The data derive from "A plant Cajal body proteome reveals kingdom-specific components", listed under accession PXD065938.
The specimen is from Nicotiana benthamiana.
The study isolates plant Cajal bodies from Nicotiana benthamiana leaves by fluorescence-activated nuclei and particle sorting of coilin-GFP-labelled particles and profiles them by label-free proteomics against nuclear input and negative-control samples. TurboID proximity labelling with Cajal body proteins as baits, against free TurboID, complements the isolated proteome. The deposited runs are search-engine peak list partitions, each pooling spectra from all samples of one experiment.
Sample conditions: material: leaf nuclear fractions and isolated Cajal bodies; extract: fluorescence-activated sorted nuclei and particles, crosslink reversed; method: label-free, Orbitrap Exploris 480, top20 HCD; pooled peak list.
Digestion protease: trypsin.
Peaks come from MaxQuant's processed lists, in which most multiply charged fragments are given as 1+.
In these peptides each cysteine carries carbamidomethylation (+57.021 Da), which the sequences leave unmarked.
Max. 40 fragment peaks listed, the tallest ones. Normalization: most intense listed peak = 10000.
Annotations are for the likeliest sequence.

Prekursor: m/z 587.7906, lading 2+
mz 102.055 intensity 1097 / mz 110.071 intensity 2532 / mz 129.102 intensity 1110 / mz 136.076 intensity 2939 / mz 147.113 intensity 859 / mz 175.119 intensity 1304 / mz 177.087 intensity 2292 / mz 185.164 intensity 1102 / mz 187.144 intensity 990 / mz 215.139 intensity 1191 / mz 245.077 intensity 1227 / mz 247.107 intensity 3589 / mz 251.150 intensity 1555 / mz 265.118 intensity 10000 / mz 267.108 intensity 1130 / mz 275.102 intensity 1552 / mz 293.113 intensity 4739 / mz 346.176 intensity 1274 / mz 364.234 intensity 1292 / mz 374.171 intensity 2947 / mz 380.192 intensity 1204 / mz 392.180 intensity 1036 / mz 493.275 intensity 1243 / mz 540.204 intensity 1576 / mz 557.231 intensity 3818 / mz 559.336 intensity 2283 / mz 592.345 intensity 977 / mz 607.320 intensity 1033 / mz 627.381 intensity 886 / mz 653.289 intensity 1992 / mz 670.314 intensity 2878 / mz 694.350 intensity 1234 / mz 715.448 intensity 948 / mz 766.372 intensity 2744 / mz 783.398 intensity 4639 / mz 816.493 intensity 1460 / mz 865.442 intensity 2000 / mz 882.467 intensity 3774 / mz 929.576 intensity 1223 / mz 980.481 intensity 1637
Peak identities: y2 at 177.087, y5 at 557.231, y6 at 670.314, y7 at 783.398, y8 at 882.467, b2 at 293.113, b3 at 392.180, y5-NH3 at 540.204, y6-NH3 at 653.289, y7-NH3 at 766.372, y8-NH3 at 865.442, b2-H2O at 275.102, b3-H2O at 374.171, b8-H2O at 980.481, a1 at 102.055, a2 at 265.118, int(LH) at 251.150, int(HE) at 267.108, int(LLH) at 364.234, int(LHE) at 380.192, int(LLHE) at 493.275, imm(H) at 110.071, imm(Y) at 136.076
Likeliest peptide: EYVLLHENSA - 0.99
Explained intensity: 73% | Cleavages seen: 5 of 9 | Residues the ladder does not order: E1-Y2, H6-N8, S9-A10